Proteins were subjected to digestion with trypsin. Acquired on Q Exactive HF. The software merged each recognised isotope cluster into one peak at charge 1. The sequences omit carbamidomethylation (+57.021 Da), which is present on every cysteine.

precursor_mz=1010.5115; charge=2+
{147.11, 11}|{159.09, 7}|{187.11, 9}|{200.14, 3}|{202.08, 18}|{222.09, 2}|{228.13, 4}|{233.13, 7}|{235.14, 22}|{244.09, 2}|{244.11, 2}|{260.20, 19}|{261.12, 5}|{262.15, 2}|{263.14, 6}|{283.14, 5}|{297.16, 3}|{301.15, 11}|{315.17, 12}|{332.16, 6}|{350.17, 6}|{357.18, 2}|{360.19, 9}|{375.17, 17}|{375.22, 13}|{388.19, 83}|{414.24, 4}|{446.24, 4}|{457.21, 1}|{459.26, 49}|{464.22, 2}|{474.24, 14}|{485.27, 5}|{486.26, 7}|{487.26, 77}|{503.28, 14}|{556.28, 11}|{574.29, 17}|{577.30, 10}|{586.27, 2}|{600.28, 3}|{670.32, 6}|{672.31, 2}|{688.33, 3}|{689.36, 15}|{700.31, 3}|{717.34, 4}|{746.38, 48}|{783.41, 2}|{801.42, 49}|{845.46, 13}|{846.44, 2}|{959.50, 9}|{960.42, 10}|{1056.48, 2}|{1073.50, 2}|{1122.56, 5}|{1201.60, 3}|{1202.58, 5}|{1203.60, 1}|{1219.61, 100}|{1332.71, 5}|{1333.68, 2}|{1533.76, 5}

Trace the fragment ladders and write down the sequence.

The neutral mass calculated from the precursor m/z 1010.5115 and charge 2+ is 2019.008 Da.

The y series is read from the C-terminus and starts from water plus a proton (19.018):
y1 147.11: +128.09 = K
y2 260.20: +113.09 = L/I
y3 375.22: +115.02 = D
y4 503.28: +128.06 = Q
y5 689.36: +186.08 = W
y6 746.38: +57.02 = G
y7 845.46: +99.08 = V
y8 959.50: +114.04 = N
y9 1122.56: +163.06 = Y
y10 1219.61: +97.05 = P
Last y -> MH+ (whole peptide): 800.41 = an unassigned stretch

Take a proton (1.007) as the start and read the b series from the N-terminus:
b 388.19: +387.18 = an unassigned stretch
b 487.26: +99.07 = V
b 574.29: +87.03 = S
b 688.33: +114.04 = N
b 801.42: +113.09 = L/I

The steps fix [387.18]VSNLPYNVGWQDLK, where a mass stands for residues that they leave open. L = Leu or Ile.

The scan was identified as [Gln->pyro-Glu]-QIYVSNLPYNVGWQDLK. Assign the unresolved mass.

- [Gln->pyro-Glu]-QIY: calculated 387.179, observed 387.18
The peptide's calculated mass is 2019.010 Da.

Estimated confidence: confident
Peak annotations: 1219.61 is y10, 388.19 is b3, 487.26 is b4, 459.26 is a4, 801.42 is b7, 746.38 is y6, 235.14 is internal-YV-CO, 260.20 is y2, 202.08 is internal-SN, 375.17 is internal-PYN, 574.29 is b5, 689.36 is y5, 474.24 is internal-PYNV, 503.28 is y4, 845.46 is y7, 375.22 is y3, 315.17 is internal-SNL, 147.11 is y1, 556.28 is b5-H2O, 301.15 is internal-VSN, 959.50 is y8, 360.19 is a3, 187.11 is internal-VS, 159.09 is imm. W, 233.13 is internal-PY-CO, 486.26 is y4-NH3, 350.17 is internal-YVS, 263.14 is internal-YV, 670.32 is b6-H2O, 332.16 is internal-YVS-H2O, 261.12 is internal-PY, 485.27 is y4-H2O, 283.14 is internal-VSN-H2O, 1122.56 is y9, 1202.58 is y10-NH3, 414.24 is internal-VSNL, 717.34 is internal-PYNVGW, 228.13 is internal-NL, 297.16 is internal-SNL-H2O, 1201.60 is y10-H2O, 688.33 is b6, 200.14 is internal-NL-CO, 783.41 is b7-H2O, 357.18 is internal-QDL, 464.22 is internal-YVSN